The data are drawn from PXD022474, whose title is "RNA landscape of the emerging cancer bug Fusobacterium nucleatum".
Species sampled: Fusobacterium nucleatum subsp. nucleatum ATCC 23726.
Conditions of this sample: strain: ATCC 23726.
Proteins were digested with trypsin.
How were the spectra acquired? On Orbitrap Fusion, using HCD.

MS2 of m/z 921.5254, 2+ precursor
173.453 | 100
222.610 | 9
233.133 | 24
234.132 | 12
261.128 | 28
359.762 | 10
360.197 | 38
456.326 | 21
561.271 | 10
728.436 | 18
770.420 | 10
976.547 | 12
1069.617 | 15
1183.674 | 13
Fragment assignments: 233.133 (a2), 261.128 (b2), 360.197 (b3), 456.326 (y4), 561.271 (b5), 728.436 (y7), 1069.617 (y10)
Top hit: M(+15.99)LVNSVIDLIGNTPLVK
Confidence: 90%
Elemental formula: C82H144N20O25S
Intensity explained: 48%
Cleavages seen: 6 of 16
Species: Fusobacterium nucleatum
Precursor neutral mass: 1841.036 Da
Order taken from the database: M1-L2, N4-S5, V6-I7, D8-I10, G11-T13, P14-K17